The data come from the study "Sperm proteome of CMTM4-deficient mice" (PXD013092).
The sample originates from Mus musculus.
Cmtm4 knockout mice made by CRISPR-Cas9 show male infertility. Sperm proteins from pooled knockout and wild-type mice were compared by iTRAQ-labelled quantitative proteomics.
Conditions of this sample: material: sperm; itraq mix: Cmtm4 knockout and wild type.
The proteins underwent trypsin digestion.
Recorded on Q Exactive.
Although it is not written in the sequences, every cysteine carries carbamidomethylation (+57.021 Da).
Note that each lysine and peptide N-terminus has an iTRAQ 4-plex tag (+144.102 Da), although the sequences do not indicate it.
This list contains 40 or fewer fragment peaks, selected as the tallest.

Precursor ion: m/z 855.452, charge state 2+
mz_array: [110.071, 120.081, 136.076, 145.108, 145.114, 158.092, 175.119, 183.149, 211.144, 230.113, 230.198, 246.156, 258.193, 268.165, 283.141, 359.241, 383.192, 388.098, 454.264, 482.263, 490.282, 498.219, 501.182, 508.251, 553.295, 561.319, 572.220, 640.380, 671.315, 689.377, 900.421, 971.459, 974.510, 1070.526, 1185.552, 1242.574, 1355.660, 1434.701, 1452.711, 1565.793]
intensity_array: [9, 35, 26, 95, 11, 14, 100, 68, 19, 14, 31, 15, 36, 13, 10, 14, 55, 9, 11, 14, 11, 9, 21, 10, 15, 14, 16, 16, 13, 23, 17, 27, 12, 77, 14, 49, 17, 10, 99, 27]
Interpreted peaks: 175.119 (y(1) +R) | 508.251 (y(4) +FAD) | 671.315 (y(5) +Y) | 900.421 (y(7) +TQ) | 971.459 (y(8) +A) | 1070.526 (y(9) +V) | 1185.552 (y(10) +D) | 1242.574 (y(11) +G) | 1355.660 (y(12) +I) | 1452.711 (y(13) +P) | 258.193 (b(1) +L) | 640.380 (b(5)) | 158.092 (y(1)-NH3) | 1434.701 (y(13)-H2O) | 230.198 (a(1)) | 183.149 (internal PI-CO) | 211.144 (internal PI) | 230.113 (internal TQ) | 268.165 (internal PIG) | 383.192 (internal PIGD) | 482.263 (internal PIGDV) | 553.295 (internal PIGDVA) | 120.081 (immonium F) | 136.076 (immonium Y) | 145.108 (intact tag)
Matches: {"LPIGDVATQYFADR": "firm"}
Mods: only the fixed ones | Formula: C75[13C]3H120N19[15N]O23 | Theoretical neutral mass: 1708.8906 Da | Matched intensity: 81% | Bonds covered: 10 of 13 | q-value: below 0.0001 | Stretches of unproven order: T8-Q9, F11-D13